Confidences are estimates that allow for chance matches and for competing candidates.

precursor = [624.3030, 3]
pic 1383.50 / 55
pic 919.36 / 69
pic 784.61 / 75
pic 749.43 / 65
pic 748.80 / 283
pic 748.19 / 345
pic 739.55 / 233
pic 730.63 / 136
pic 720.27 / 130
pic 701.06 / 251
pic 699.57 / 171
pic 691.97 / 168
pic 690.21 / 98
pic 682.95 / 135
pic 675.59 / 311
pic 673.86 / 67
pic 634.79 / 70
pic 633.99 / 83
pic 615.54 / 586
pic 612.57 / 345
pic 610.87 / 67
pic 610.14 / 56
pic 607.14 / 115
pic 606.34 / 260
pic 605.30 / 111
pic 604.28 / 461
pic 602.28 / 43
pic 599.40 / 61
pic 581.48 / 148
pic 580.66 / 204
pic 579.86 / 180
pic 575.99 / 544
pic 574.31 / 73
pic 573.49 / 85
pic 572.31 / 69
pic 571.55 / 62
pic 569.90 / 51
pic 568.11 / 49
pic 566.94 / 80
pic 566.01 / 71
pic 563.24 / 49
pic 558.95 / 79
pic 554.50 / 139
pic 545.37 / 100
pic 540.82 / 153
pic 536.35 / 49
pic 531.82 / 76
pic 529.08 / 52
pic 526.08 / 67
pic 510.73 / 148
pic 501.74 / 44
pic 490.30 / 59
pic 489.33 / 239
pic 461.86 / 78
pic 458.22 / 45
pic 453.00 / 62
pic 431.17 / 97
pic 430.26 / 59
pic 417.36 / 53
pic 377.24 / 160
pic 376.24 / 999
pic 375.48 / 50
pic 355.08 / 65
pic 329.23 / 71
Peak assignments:
376.24  y1 +K(+229.16)
489.33  y2 +I
604.28  y3 +D
675.59  y4 +A
417.36  y6²⁺ +SA
573.49  y9²⁺ +QIA
701.06  y12²⁺ +PTG
784.61  y13²⁺ +S(+79.97)
563.24  b11²⁺
748.19  b15²⁺
510.73  b10-H2O²⁺
554.50  b11-H2O²⁺
682.95  b14-H2O²⁺
699.57  b15-H3PO4²⁺
739.55  b15-H2O²⁺
691.97  b14²⁺ or y12-H2O²⁺
377.24  y1 13C
490.30  y2 13C
605.30  y3 13C
Top hit: (+42.01)-SSSS(+79.97)PTGQIASAADIK(+229.16)
P(correct): 0.55
Alternative assignments: (+42.01)-S(+79.97)SSSPTGQIASAADIK(+229.16) (confidence 0.15); (+42.01)-SS(+79.97)SSPTGQIASAADIK(+229.16) (confidence 0.15); (+42.01)-SSS(+79.97)SPTGQIASAADIK(+229.16) (confidence 0.10)
Protein's organism: Homo sapiens | Precursor neutral mass: 1869.887 Da

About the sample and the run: Sample from Homo sapiens. The study examines how short (3 h) amino acid withdrawal remodels the phosphoproteome of cytosolic and nuclear fractions of HEK293T cells. Fractionated samples from fed and starved cells were combined by TMT labelling, enriched for phosphopeptides and split into high-pH fractions. The sample: strain: HEK293T; material: cells; extract: phosphopeptide enrichment (Fe-NTA); fraction: 3. Enzyme: trypsin. The mass spectrometer used was Orbitrap Fusion Lumos, with CID as the fragmentation method. Low-resolution MS/MS; allow 0.5 m/z on fragment masses.